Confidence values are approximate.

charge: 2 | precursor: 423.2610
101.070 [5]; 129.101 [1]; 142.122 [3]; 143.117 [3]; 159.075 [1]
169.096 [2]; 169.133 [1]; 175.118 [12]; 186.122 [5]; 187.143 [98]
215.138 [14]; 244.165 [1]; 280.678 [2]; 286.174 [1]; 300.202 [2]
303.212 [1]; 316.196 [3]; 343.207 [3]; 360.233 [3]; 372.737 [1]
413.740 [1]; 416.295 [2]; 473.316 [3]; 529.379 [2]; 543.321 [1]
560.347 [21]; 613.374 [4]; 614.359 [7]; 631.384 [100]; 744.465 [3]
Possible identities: {"TIASIK(cam)R": "fair"}
Matched peaks:
101.070 [5] [n/a]; 129.101 [1] [n/a]; 142.122 [3] [n/a]; 143.117 [3] [n/a]; 159.075 [1] [AS internal]
169.096 [2] [n/a]; 169.133 [1] [n/a]; 175.118 [12] [y1]; 186.122 [5] [n/a]; 187.143 [98] [a2]
215.138 [14] [b2]; 244.165 [1] [n/a]; 280.678 [2] [y4++]; 286.174 [1] [b3]; 300.202 [2] [n/a]
303.212 [1] [n/a]; 316.196 [3] [y5++]; 343.207 [3] [y2-NH3]; 360.233 [3] [y2]; 372.737 [1] [y6++]
413.740 [1] [n/a]; 416.295 [2] [n/a]; 473.316 [3] [y3]; 529.379 [2] [n/a]; 543.321 [1] [y4-NH3]
560.347 [21] [y4]; 613.374 [4] [y5-H2O]; 614.359 [7] [y5-NH3]; 631.384 [100] [y5]; 744.465 [3] [y6]

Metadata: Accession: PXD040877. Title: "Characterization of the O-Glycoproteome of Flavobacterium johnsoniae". The sample was sourced from Flavobacterium johnsoniae UW101. Experimental condition: strain: UW101; material: soluble fraction; extract: SDS-PAGE gel bands, trypsin digest. Protease for the digest: trypsin. Spectra from Orbitrap Fusion Lumos.